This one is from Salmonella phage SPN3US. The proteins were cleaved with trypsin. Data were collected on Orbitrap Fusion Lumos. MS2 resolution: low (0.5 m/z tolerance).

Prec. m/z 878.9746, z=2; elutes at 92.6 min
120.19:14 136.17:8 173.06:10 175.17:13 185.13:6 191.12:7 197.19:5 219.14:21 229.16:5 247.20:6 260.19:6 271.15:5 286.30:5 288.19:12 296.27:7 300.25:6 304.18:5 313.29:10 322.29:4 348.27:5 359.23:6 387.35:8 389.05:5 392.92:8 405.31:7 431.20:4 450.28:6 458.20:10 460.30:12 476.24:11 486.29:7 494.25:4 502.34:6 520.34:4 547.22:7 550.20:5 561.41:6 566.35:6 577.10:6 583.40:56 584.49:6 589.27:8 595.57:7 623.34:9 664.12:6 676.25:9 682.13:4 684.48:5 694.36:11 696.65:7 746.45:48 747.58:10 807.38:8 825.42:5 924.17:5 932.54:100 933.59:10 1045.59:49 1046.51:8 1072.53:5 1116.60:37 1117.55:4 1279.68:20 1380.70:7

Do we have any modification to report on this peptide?
Modifications to report: none.

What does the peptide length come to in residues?
Number of residues: 15.

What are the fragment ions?
175.17 y1; 288.19 y2; 387.35 y3; 486.29 y4; 583.40 y5; 746.45 y6; 932.54 y7; 1045.59 y8; 1116.60 y9; 1279.68 y10; 1380.70 y11; 219.14 b2; 825.42 b8; 271.15 y2-NH3; 566.35 y5-NH3; 359.23 b4-H2O; 460.30 b5-H2O; 623.34 b6-H2O; 694.36 b7-H2O; 807.38 b8-H2O; 191.12 a2; 450.28 a5; 136.17 imm(Y); 584.49 y5 iso1; 747.58 y6 iso1; 933.59 y7 iso1; 1046.51 y8 iso1; 1117.55 y9 iso1

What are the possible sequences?
1. FATGTYALWYPVVLR, 99%